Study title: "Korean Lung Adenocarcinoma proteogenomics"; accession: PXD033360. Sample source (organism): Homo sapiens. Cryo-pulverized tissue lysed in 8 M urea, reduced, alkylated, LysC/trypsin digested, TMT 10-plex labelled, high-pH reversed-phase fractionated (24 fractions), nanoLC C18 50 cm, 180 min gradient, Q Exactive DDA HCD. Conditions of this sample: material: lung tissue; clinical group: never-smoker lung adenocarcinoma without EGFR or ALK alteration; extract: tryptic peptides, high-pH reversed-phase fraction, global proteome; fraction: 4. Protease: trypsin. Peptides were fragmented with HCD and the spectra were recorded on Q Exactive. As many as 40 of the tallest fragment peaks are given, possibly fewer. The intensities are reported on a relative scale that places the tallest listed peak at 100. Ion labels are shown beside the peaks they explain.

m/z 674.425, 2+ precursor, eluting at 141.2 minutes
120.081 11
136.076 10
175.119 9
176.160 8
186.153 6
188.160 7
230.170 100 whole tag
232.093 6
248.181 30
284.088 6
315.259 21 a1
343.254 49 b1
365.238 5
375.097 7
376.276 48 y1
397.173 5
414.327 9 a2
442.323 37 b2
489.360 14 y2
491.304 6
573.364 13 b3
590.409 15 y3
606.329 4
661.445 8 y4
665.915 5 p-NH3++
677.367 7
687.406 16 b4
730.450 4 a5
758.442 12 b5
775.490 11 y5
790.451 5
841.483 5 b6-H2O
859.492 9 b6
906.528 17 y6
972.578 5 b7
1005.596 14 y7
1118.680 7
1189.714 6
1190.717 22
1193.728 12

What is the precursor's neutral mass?
That works out to 1346.835 Da: (m/z − 1.00728) × 2.

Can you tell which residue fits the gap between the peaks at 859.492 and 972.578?
The spacing of 113.086 matches leucine or isoleucine (L/I), whose residue mass is 113.084.

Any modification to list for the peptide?
Yes. Modification(s): a TMT 6/10/11-plex tag on the N-terminus and a TMT 6/10/11-plex tag on K8.

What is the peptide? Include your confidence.
* (tmt)-LVMNATLK(tmt) (0.99)